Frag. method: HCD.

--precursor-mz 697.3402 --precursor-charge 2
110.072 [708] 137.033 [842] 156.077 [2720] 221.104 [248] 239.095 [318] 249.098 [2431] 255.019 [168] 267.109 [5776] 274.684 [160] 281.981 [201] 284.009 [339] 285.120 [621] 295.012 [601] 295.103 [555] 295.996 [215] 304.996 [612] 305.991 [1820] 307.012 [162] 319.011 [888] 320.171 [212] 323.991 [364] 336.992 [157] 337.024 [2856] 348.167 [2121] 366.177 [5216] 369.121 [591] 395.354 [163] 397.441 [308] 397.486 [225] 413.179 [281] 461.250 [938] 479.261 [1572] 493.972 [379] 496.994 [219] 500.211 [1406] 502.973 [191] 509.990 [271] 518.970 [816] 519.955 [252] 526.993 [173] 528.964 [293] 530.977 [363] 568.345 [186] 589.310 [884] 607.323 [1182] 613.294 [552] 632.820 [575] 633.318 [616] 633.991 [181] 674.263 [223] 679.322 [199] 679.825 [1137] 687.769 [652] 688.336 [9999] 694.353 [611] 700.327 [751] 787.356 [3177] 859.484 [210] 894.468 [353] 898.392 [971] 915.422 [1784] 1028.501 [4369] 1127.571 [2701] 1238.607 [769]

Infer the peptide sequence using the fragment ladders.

Precursor (2+) at m/z 697.3402: neutral mass 1392.666 Da.

From the C-terminus, the y series, with water plus one proton (19.018) as its origin:
y1 156.077: +137.059 = H
y2 285.120: +129.043 = E
y3 413.179: +128.059 = Q
y4 500.211: +87.032 = S
y5 613.294: +113.083 = L/I
y6 700.327: +87.033 = S
y7 787.356: +87.029 = S
y8 915.422: +128.066 = Q
y9 1028.501: +113.079 = L/I
y10 1127.571: +99.070 = V
From the last y ion up to MH+: 266.10 = a gap consistent with E + H

The b ions, taken from the N-terminus, build up from a proton (1.007):
b2 267.109: +266.102 = a gap consistent with E + H
b3 366.177: +99.068 = V
b4 479.261: +113.084 = L/I
b5 607.323: +128.062 = Q
b6 694.353: +87.030 = S
b8 894.468: +200.115 = a gap consistent with L/I + S, or T + V
b ion 1238.607: +344.139 = an unresolved gap
Step from the last b ion to MH+ less water: 137.06 = H

Combined: [gap 266.102]VLQSSLSQEH. These steps give only the mass of each gap. Any L could be I.

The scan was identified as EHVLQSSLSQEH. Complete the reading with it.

266.102 = EH (calculated 266.102)
The whole peptide comes to 1392.663 Da, against 1392.666 measured.

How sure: near certain
What each peak is: [(110.072, "H immonium"), (156.077, "y1"), (249.098, "b2-H2O"), (267.109, "b2"), (285.120, "y2"), (348.167, "b3-H2O"), (366.177, "b3"), (413.179, "y3"), (461.250, "b4-H2O"), (479.261, "b4"), (500.211, "y4"), (589.310, "b5-H2O"), (607.323, "b5"), (613.294, "y5"), (632.820, "y11++"), (633.318, "y11++ 13C"), (688.336, "p-H2O++"), (694.353, "b6"), (700.327, "y6"), (787.356, "y7"), (894.468, "b8"), (898.392, "y8-NH3"), (915.422, "y8"), (1028.501, "y9"), (1127.571, "y10"), (1238.607, "b11")]